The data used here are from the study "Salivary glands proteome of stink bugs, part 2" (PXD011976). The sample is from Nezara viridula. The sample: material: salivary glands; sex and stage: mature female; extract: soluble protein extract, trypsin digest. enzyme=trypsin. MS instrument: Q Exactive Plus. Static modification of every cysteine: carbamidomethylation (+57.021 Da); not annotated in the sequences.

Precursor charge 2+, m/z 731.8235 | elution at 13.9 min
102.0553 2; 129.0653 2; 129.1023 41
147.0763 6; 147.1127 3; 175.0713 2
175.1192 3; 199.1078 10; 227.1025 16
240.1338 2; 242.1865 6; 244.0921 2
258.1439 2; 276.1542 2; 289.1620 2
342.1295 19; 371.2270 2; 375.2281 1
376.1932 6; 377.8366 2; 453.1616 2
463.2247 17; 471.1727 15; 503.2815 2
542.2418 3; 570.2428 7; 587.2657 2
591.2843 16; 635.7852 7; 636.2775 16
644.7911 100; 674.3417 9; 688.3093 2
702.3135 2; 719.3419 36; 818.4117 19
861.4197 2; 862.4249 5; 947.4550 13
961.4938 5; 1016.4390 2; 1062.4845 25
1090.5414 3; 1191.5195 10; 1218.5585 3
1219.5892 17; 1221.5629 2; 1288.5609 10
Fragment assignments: y1 175.1192, y2 289.1620, y3 376.1932, y4 463.2247, y5 591.2843, y6 719.3419, y7 818.4117, y8 947.4550, y9 1062.4845, y10 1191.5195, y11++ 644.7911, y12++ 688.3093, b2 175.0713, y6-NH3 702.3135, y10-H2O++ 587.2657, y11-H2O++ 635.7852, y11-NH3++ 636.2775, a2 147.0763, int PE-CO 199.1078, int PE 227.1025, int PED 342.1295, int PEDE 471.1727, int PEDEV 570.2428, E immonium 102.0553
Interpretation: SSPEDEVQQSSNR, probability 0.99
PTMs: none
Error: -0.5 ppm
Cleavages seen: 12 of 12
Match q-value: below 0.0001
Species: Nezara viridula
Order not fixed by the main ion series: none